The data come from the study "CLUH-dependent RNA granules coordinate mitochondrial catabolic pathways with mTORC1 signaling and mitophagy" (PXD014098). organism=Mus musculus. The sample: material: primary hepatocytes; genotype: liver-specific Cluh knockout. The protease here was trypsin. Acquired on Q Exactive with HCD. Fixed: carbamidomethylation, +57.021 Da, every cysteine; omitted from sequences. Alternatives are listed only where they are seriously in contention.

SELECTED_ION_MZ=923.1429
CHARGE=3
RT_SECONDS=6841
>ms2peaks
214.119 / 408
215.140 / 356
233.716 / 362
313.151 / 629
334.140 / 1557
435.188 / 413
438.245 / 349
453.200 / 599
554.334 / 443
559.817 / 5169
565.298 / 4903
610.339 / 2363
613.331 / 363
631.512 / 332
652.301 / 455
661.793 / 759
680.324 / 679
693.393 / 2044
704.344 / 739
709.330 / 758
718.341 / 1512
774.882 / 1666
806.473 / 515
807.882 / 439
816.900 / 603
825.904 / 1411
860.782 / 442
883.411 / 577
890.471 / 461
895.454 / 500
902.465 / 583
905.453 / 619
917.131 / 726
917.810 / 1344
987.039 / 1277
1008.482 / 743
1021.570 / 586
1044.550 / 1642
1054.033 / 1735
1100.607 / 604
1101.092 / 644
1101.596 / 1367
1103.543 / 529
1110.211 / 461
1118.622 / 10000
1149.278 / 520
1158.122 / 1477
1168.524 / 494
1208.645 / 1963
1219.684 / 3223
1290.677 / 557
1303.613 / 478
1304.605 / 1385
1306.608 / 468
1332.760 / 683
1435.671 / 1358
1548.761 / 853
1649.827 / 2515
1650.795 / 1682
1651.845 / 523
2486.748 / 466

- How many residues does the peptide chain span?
  Length: 25 residues.

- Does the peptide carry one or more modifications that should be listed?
  No modifications to list.

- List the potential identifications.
  TSYTNLDGRCPGLLTPSQIKPGTYK
Confidence: almost certain

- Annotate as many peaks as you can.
  565.298 y5; 693.393 y6; 806.473 y7; 1021.570 y9; 1118.622 y10; 559.817 y10^2; 1219.684 y11; 610.339 y11^2; 1332.760 y12; 987.039 y18^2; 1044.550 y19^2; 1101.092 y20^2; 1158.122 y21^2; 1208.645 y22^2; 453.200 b4; 680.324 b6; 1008.482 b9; 1168.524 b10; 661.793 b12^2; 1435.671 b13; 718.341 b13^2; 1548.761 b14; 774.882 b14^2; 1649.827 b15; 1100.607 y10-H2O; 1101.596 y10-NH3; 334.140 b3-H2O; 435.188 b4-H2O; 709.330 b13-H2O^2; 816.900 b15-NH3^2; 917.131 precursor-H2O^3; 215.140 int. LT; 313.151 int. PSQ; 554.334 int. PSQIK